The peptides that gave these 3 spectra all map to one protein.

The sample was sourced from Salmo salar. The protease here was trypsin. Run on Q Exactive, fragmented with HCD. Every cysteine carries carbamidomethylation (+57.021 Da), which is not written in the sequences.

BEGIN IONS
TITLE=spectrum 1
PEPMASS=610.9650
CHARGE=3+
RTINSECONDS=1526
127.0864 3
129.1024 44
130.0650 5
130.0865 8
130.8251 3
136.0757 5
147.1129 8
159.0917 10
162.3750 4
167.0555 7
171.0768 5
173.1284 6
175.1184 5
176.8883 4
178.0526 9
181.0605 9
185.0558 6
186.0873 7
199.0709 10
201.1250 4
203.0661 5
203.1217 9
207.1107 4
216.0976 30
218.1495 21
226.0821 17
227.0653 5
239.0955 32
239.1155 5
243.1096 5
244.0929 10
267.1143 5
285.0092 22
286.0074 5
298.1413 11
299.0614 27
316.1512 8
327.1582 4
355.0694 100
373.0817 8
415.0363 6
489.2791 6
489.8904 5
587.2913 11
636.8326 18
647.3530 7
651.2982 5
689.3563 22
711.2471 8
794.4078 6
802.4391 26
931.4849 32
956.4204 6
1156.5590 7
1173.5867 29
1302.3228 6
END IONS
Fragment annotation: 129.1024 [y1-H2O], 130.0865 [y1-NH3], 147.1129 [y1], 201.1250 [y2-NH3], 216.0976 [a2], 218.1495 [y2], 226.0821 [b2-H2O], 227.0653 [b2-NH3], 244.0929 [b2], 316.1512 [y3-NH3], 489.2791 [y4], 587.2913 [y10++], 636.8326 [y11++], 689.3563 [y6], 794.4078 [y14++], 802.4391 [y7], 931.4849 [y8], 1156.5590 [y10-NH3], 1173.5867 [y10]
Candidate: NEDSIVNQELAERDAK 99%

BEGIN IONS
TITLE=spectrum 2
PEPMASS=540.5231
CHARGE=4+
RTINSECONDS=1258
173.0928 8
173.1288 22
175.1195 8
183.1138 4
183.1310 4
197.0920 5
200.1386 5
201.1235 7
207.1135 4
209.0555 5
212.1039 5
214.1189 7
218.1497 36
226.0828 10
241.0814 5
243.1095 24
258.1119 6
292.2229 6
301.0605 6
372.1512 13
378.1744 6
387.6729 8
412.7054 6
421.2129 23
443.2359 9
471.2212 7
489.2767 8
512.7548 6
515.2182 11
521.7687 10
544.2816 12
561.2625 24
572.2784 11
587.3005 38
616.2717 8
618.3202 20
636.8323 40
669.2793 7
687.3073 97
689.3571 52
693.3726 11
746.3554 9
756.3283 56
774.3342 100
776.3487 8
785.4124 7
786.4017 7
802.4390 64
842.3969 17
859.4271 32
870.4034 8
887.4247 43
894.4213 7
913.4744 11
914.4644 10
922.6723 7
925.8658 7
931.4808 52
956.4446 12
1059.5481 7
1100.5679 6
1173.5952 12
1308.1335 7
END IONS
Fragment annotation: 173.0928 [b2], 200.1386 [y2-H2O], 201.1235 [y2-NH3], 214.1189 [int VN], 218.1497 [y2], 243.1095 [int NQ], 372.1512 [int NQE], 387.6729 [b7++], 443.2359 [b4], 471.2212 [int VNQE], 489.2767 [y4], 515.2182 [int RNED], 521.7687 [y9-NH3++], 544.2816 [a5], 572.2784 [b5], 587.3005 [y10++], 618.3202 [y5], 636.8323 [y11++], 687.3073 [b6], 689.3571 [y6], 693.3726 [y12++], 756.3283 [b7-H2O], 774.3342 [b7], 785.4124 [y7-NH3], 802.4390 [y7], 859.4271 [a8], 870.4034 [b8-NH3], 887.4247 [b8], 913.4744 [y8-H2O], 914.4644 [y8-NH3], 931.4808 [y8], 1059.5481 [y9], 1173.5952 [y10]
Candidate: ATRNEDSIVNQELAERDAK 99%

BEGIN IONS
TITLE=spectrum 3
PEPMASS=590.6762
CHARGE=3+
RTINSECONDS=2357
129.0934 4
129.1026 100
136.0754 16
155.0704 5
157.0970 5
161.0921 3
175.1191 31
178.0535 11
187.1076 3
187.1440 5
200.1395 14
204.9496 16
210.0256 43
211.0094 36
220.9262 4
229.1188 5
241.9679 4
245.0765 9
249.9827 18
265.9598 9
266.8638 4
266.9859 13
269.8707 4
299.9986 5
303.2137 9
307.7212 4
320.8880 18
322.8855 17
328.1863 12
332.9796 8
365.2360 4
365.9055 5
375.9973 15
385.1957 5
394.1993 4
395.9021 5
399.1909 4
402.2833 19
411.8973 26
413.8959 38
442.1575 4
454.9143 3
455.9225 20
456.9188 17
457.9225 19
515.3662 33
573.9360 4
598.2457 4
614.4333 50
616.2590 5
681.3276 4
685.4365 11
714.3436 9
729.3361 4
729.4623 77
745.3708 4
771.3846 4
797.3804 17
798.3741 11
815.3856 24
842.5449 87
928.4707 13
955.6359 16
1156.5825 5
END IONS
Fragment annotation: 129.1026 [int GV-CO], 157.0970 [int GV], 175.1191 [y1], 200.1395 [b2], 229.1188 [int ID], 245.0765 [int DE], 303.2137 [y2], 307.7212 [y5++], 328.1863 [int IDV], 365.2360 [y6++], 399.1909 [b8-H2O++], 402.2833 [y3], 515.3662 [y4], 614.4333 [y5], 714.3436 [b7], 729.4623 [y6], 797.3804 [b8-H2O], 815.3856 [b8], 842.5449 [y7], 928.4707 [b9], 955.6359 [y8], 1156.5825 [b11]
Candidate: AKGVDENTIIDVLVKR 99%

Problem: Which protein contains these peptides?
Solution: Annexin (LOC106585349, A0A1S3PHN8).

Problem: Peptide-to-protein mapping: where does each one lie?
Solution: AKGVDENTIIDVLVKR (45-60), ATRNEDSIVNQELAERDAK (174-192), NEDSIVNQELAERDAK (177-192).

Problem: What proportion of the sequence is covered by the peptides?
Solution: 35 out of 335 residues (10%).